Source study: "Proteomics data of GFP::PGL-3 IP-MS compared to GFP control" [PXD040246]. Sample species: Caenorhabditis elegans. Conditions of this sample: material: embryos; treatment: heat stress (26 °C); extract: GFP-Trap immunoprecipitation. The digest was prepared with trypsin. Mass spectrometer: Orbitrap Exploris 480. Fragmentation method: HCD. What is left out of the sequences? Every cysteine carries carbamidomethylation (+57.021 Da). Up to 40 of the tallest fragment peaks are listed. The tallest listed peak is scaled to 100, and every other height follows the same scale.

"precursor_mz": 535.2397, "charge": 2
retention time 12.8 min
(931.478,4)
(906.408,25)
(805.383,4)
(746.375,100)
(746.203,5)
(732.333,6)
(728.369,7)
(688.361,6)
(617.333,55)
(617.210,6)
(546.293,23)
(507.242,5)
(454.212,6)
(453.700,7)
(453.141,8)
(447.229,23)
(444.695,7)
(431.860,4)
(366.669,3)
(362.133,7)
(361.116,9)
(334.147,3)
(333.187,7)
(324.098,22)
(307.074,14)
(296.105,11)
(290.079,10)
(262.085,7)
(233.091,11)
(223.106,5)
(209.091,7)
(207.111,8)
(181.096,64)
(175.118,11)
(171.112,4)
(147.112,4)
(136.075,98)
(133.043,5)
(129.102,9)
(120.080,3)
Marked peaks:
ion	m/z
imm C(cam)	133.043
imm Y	136.075
int(AV)	171.112
y(1)	175.118
int(CE-CO)	262.085
int(CE)	290.079
a(2)	296.105
b(2)	324.098
y(3)	333.187
int(CEA)	361.116
y(8)-H2O++	444.695
y(4)	447.229
b(3)	453.141
y(8)++	453.700
y(5)	546.293
y(6)	617.333
y(7)-H2O	728.369
y(7)	746.375
y(8)	906.408
Peptide call: YCEAVNASR
P(correct): 99%
Close rivals: none in contention
Modified residues: only the fixed ones | Precursor error: -0.9 ppm | Intensity explained: 70% | Backbone bonds with an ion: 7 of 8 | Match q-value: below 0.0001 | Species: Caenorhabditis elegans | Measured neutral mass: 1068.465 Da